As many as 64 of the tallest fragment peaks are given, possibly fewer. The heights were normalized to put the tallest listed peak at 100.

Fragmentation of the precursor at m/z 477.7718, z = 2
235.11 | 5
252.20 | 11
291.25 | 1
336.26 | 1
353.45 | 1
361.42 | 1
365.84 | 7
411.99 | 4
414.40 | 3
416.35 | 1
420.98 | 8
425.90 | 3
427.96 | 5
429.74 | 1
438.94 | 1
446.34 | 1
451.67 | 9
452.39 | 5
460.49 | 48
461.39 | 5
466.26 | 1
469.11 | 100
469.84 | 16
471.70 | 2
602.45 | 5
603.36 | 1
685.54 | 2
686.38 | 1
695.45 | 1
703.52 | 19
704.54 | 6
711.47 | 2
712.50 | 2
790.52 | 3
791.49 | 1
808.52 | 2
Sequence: NHTLQTLK, confident
Mods: none; Chemical formula: C41H71N13O13; Theoretical neutral mass: 953.5294 Da; Bond coverage: 4 of 7; Neutral mass: 953.529 Da; Residues whose order the peaks leave open: L4-L7
Fragment assignments:
235.11  b2-NH3
252.20  b2
411.99  y7-H2O++
420.98  y7++
469.11  parent-H2O++
602.45  y5
603.36  y5 13C
703.52  y6
704.54  y6 13C
790.52  b7-H2O
808.52  b7

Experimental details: The study's record names Bathymodiolus thermophilus and Bathymodiolus azoricus. Sample conditions: material: gill tissue. The sample was digested using trypsin. The fragment scans are low resolution (about ±0.5 m/z).